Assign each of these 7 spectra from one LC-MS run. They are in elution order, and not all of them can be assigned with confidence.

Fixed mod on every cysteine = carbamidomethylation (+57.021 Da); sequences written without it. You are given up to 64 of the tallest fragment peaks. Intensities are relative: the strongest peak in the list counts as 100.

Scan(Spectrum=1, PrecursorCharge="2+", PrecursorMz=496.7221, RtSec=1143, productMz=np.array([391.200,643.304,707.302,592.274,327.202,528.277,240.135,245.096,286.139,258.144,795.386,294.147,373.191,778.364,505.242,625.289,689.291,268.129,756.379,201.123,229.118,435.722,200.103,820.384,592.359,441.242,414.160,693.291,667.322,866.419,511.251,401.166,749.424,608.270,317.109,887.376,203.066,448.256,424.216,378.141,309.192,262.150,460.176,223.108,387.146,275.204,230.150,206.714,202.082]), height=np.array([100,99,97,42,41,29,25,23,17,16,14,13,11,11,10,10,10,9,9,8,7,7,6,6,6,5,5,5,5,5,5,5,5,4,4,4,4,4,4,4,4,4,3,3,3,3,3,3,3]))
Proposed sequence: DGLDSNPM[Oxidation]K
Match probability: 0.99
PTMs: oxidation on M8
Theoretical neutral mass: 991.4281 Da
Identified fragments:
mz,ion
201.123,internal LD-CO
202.082,internal SN
203.066,internal DS
229.118,internal LD
230.150,y2-CH4SO
245.096,internal PM[Oxidation]
258.144,a3
268.129,b3-H2O
286.139,b3
294.147,y2
317.109,internal DSN
327.202,y3-CH4SO
373.191,y3-H2O
391.200,y3
401.166,b4
414.160,internal DSNP
441.242,y4-CH4SO
505.242,y4
528.277,y5-CH4SO
592.274,y5
643.304,y6-CH4SO
689.291,y6-H2O
707.302,y6
820.384,y7

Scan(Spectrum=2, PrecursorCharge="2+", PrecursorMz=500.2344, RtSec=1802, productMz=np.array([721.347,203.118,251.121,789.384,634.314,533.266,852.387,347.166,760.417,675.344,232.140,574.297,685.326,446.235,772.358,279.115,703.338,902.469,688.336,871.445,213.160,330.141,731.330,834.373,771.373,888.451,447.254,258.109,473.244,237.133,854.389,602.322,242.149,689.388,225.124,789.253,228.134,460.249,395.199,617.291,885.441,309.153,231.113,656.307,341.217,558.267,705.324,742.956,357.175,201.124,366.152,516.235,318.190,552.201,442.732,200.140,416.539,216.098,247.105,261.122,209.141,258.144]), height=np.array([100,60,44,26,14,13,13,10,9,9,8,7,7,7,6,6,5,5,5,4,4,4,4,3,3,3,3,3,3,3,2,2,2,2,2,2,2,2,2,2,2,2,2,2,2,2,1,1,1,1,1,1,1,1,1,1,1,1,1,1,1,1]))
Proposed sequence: FMSTSVGDR
Match probability: 0.99
PTMs: none
Theoretical neutral mass: 998.4491 Da
Identified fragments:
mz,ion
251.121,a2
279.115,b2
330.141,y3-NH3
347.166,y3
446.235,y4
516.235,y5-NH3
533.266,y5
617.291,y6-NH3
634.314,y6
703.338,y7-H2O
721.347,y7
834.373,y8-H2O
852.387,y8

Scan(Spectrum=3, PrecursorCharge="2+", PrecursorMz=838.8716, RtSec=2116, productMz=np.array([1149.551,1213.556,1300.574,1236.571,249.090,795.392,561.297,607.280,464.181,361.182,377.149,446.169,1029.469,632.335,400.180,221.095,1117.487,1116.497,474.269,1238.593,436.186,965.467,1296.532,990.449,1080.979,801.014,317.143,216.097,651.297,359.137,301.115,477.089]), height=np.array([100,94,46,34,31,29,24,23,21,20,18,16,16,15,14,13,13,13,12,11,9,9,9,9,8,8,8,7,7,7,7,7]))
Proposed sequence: M[Oxidation]TQSPSSM[Oxidation]YASLGER
Match probability: 0.99
PTMs: oxidation on M1 and oxidation on M8
Theoretical neutral mass: 1675.7182 Da
Identified fragments:
mz,ion
216.097,internal QS
221.095,a2
249.090,b2
317.143,internal TQS
359.137,b3-H2O
361.182,y3
377.149,b3
400.180,b4-CH4SO
436.186,a4
446.169,b4-H2O
464.181,b4
474.269,y4
561.297,y5
607.280,y11²⁺
632.335,y6
795.392,y7
965.467,y9-CH4SO
1029.469,y9
1116.497,y10
1149.551,y11-CH4SO
1213.556,y11
1300.574,y12

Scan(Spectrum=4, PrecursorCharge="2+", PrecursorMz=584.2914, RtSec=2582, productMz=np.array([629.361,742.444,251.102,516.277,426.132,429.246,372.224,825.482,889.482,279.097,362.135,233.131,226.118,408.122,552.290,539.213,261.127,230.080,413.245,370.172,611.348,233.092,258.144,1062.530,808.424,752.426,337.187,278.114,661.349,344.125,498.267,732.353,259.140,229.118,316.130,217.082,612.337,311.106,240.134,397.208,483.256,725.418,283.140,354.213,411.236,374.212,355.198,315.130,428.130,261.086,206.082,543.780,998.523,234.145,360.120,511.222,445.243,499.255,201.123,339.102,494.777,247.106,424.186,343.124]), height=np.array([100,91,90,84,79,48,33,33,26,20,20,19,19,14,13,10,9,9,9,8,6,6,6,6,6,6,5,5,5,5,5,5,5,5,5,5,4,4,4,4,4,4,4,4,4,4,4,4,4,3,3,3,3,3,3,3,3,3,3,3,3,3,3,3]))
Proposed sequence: DYM[Oxidation]ILSGPQK
Match probability: 0.99
PTMs: oxidation on M3
Theoretical neutral mass: 1166.5642 Da
Identified fragments:
mz,ion
201.123,internal LS
226.118,internal PQ
233.131,internal M[Oxidation]I-CO
251.102,a2
258.144,y2-NH3
261.086,b2-H2O
261.127,internal M[Oxidation]I
279.097,b2
283.140,internal GPQ
311.106,internal YM[Oxidation]
354.213,y3-H2O
355.198,y3-NH3
362.135,b3-CH4SO
370.172,internal SGPQ
372.224,y3
374.212,internal M[Oxidation]IL
408.122,b3-H2O
411.236,y4-H2O
413.245,y8-CH4SO²⁺
424.186,internal YM[Oxidation]I
426.132,b3
429.246,y4
445.243,y8²⁺
498.267,y5-H2O
499.255,y5-NH3
511.222,a4
516.277,y5
539.213,b4
552.290,p-CH4SO²⁺
611.348,y6-H2O
612.337,y6-NH3
629.361,y6
725.418,y7-NH3
732.353,b7-CH4SO
742.444,y7
825.482,y8-CH4SO
889.482,y8

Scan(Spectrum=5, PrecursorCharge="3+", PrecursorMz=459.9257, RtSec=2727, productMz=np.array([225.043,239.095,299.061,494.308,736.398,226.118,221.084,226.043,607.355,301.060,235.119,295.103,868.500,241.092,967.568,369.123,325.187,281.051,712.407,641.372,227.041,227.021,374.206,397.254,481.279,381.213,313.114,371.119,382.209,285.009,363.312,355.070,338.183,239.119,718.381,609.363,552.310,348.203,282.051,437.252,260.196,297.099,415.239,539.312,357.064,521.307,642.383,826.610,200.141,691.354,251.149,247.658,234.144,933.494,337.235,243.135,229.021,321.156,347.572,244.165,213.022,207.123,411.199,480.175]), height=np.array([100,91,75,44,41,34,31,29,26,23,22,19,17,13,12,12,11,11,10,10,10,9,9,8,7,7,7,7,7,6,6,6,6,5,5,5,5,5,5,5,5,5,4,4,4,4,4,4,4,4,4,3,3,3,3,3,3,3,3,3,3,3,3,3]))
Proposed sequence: ANPQVGVAFPHIK
Match probability: 0.90
PTMs: none
Theoretical neutral mass: 1376.7565 Da
Identified fragments:
mz,ion
247.658,y4²⁺
260.196,y2
348.203,y6-NH3²⁺
397.254,y3
411.199,b4
494.308,y4
641.372,y5
712.407,y6
868.500,y8
967.568,y9

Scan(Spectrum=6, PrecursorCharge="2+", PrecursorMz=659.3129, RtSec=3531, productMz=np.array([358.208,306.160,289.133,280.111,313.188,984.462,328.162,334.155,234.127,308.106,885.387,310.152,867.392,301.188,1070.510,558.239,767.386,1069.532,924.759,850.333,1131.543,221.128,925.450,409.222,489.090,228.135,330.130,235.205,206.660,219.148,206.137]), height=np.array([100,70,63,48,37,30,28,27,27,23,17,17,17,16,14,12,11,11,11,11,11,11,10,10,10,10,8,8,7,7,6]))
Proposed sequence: none found

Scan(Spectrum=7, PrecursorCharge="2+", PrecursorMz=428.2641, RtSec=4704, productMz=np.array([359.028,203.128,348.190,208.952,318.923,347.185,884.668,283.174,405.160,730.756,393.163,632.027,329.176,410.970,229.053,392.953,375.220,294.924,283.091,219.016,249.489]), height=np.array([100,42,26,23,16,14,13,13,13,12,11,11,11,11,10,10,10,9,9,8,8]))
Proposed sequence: none found

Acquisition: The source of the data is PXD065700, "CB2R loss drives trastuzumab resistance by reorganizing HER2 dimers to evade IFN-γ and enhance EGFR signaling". The sample derives from Homo sapiens. The digest was prepared with trypsin. Acquisition details: instrument Q Exactive, fragmentation HCD.